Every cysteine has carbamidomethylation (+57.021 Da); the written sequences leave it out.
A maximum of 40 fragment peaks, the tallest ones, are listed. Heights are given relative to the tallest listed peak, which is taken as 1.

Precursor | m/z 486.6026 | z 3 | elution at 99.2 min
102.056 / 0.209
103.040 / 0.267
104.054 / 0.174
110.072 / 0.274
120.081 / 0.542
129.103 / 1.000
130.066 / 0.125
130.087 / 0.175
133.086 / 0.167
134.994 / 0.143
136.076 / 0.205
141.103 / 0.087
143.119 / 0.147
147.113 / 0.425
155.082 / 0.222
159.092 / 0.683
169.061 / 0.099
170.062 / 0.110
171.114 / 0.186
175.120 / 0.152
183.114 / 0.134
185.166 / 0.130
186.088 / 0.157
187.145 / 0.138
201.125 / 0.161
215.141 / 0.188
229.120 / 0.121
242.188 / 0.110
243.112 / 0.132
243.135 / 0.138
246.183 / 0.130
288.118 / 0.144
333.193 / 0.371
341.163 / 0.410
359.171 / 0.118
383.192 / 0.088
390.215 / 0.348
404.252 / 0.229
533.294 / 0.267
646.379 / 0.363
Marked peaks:
m/z 102.056: E immonium
m/z 129.103: y1-H2O
m/z 130.087: y1-NH3
m/z 147.113: y1
m/z 169.061: b2-NH3
m/z 186.088: b2
m/z 243.112: b3
m/z 246.183: y2
m/z 288.118: int. ESA
m/z 404.252: y4
m/z 533.294: y5
m/z 646.379: y6
ID: GQGLLDEVIESAVK
Assignment confidence: secure, 99%
Competing matches: none found
Mods: none
Theoretical neutral mass: 1456.7773 Da
Precursor mass error: +5.9 ppm
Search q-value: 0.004
Observed mass: 1456.786 Da
Order taken from the database: G1-Q2, L4-V8, S11-A12

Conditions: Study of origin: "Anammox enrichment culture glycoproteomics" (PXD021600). Species in the dataset: Candidatus Kuenenia stuttgartensis and Candidatus Brocadia sapporoensis. Recorded for this sample: material: enrichment culture biomass. Digestion was done with trypsin. Spectra from Q Exactive, fragmentation method HCD.